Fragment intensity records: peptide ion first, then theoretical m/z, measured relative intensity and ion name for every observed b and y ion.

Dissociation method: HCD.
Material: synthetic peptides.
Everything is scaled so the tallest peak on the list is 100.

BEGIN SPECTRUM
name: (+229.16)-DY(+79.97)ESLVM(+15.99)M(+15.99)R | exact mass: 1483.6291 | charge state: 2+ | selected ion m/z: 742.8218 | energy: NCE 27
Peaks
175.119 100% "y1"
322.154 34% "y2"
345.197 60% "b1"
469.190 43% "y3"
568.258 22% "y4"
681.342 14% "y5"
717.269 62% "b3"
768.374 20% "y6"
804.301 18% "b4"
917.385 39% "b5"
1016.454 97% "b6"
1140.447 14% "y8"
1163.489 32% "b7"
1310.525 17% "b8"
END SPECTRUM

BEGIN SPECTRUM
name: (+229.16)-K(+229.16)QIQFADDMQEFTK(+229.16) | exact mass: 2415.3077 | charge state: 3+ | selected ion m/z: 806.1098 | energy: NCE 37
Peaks
294.218 6% "b1^2+"
358.247 26% "b2^2+"
376.276 57% "y1"
414.789 26% "b3^2+"
477.323 37% "y2"
478.818 70% "b4^2+"
552.352 33% "b5^2+"
587.428 10% "b1"
587.871 15% "b6^2+"
624.392 38% "y3"
645.385 37% "b7^2+"
702.898 100% "b8^2+"
715.487 11% "b2"
753.434 30% "y4"
768.418 16% "b9^2+"
828.571 9% "b3"
832.448 14% "b10^2+"
881.493 19% "y5"
896.969 9% "b11^2+"
956.629 11% "b4"
1012.534 13% "y6"
1103.698 5% "b5"
1127.560 8% "y7"
1174.735 2% "b6"
1242.587 9% "y8"
1289.762 3% "b7"
1313.625 6% "y9"
1404.789 8% "b8"
1460.693 3% "y10"
1535.829 3% "b9"
END SPECTRUM

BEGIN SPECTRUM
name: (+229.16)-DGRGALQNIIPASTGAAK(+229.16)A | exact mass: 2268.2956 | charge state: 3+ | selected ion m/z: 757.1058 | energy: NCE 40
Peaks
279.664 1% "b3^2+"
343.693 1% "b5^2+"
345.197 5% "b1"
400.235 3% "b6^2+"
447.313 13% "y2"
464.264 21% "b7^2+"
501.793 1% "y9^2+"
518.350 14% "y3"
521.286 100% "b8^2+"
558.320 1% "b3"
577.828 23% "b9^2+"
589.387 5% "y4"
634.370 6% "b10^2+"
646.409 11% "y5"
747.456 5% "y6"
799.462 2% "b6"
834.488 7% "y7"
905.525 4% "y8"
927.521 2% "b7"
1002.578 15% "y9"
1041.564 11% "b8"
1154.648 3% "b9"
1267.732 1% "b10"
END SPECTRUM

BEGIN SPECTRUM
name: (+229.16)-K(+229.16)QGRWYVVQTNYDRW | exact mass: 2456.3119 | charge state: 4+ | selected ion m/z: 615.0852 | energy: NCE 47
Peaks
205.097 36% "y1"
294.218 23% "b1^2+"
310.208 53% "b4^3+"
358.247 17% "b2^2+"
361.198 100% "y2"
372.234 22% "b5^3+"
386.758 27% "b3^2+"
426.589 45% "b6^3+"
459.612 26% "b7^3+"
464.808 68% "b4^2+"
476.225 14% "y3"
492.634 12% "b8^3+"
557.848 17% "b5^2+"
587.428 18% "b1"
639.289 10% "y4"
639.380 54% "b6^2+"
688.914 37% "b7^2+"
738.448 9% "b8^2+"
753.331 17% "y5"
802.477 9% "b9^2+"
854.379 17% "y6"
982.438 6% "y7"
1081.506 5% "y8"
1277.752 4% "b6"
END SPECTRUM